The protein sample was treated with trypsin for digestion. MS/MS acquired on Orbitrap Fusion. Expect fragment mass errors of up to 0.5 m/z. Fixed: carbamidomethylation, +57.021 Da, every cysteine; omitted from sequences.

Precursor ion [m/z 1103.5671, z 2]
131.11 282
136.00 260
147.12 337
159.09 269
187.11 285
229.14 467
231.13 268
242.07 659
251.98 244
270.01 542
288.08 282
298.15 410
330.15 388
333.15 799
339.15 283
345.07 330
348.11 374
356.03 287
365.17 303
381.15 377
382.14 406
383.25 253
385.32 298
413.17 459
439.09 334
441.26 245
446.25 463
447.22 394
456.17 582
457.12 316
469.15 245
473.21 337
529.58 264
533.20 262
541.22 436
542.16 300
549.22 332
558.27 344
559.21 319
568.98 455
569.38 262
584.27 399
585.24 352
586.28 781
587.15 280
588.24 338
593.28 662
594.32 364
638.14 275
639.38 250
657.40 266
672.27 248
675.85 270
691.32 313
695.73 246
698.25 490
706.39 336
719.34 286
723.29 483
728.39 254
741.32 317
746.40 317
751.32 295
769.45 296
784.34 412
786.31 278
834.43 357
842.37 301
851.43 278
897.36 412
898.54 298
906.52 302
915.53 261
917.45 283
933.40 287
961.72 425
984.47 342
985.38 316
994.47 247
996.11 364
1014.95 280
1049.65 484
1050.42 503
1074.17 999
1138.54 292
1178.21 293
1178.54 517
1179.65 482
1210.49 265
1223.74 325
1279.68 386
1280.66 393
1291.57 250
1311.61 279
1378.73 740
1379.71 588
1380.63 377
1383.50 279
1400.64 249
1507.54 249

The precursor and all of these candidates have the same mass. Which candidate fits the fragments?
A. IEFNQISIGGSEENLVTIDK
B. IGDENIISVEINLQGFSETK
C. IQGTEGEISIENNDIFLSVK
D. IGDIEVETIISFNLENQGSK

C

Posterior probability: 0.99
Ions assigned:
- y1, 147.12
- b2, 242.07
- y3, 333.15
- b4-H2O, 382.14
- y4, 446.25
- a6, 558.27
- b6, 586.28
- b6+i, 587.15
- y5, 593.28
- b7-NH3, 698.25
- y6, 706.39
- y13²⁺, 746.40
- b9-H2O, 897.36
- b9-H2O+i, 898.54
- b9, 915.53
- y8-H2O, 917.45
- y9, 1049.65
- y10, 1178.54
- y10+i, 1179.65
- y11, 1291.57
- y12, 1378.73
- y12+i, 1379.71